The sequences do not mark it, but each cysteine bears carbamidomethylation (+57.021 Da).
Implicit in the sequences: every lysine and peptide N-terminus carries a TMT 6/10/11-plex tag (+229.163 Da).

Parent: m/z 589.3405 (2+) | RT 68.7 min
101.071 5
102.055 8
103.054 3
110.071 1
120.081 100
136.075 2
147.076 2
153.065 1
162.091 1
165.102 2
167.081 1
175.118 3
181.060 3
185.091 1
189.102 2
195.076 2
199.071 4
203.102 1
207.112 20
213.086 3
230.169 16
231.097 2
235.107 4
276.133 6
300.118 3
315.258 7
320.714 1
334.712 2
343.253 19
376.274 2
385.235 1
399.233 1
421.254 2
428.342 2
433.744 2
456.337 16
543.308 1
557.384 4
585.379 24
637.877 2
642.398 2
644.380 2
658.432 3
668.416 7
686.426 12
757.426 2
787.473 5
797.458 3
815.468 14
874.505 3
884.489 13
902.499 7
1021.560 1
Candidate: LAVEDFVR
P(correct): 95%
Not ruled out: none found
Elemental formula: C51[13C]4H89N12[15N]O15
Monoisotopic mass: 1176.6706 Da
Bond coverage: 4 of 7
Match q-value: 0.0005
Protein match: Nucleolar MIF4G domain-containing protein 1 (Nom1, Q3UFM5)
Protein's organism: Mus musculus
Observed mass: 1176.666 Da
Annotation:
| m/z | ion |
|---|---|
| 102.055 | imm E |
| 120.081 | imm F |
| 175.118 | y1 |
| 230.169 | whole tag |
| 315.258 | a1 |
| 343.253 | b1 |
| 421.254 | y3 |
| 642.398 | b4 |
| 757.426 | b5 |

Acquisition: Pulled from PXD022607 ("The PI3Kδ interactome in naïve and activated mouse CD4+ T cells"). The sample was sourced from Mus musculus. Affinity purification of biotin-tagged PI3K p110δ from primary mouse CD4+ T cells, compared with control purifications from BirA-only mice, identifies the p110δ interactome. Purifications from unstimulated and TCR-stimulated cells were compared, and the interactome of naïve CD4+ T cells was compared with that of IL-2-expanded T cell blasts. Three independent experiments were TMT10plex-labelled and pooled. The sample: material: CD4+ T cell blasts; extract: streptavidin affinity purification; mixed: p110δ-AviTag vs control pull-down, unstimulated vs TCR-stimulated. The proteins underwent trypsin digestion. MS2 spectra: HCD, acquired on Q Exactive Plus.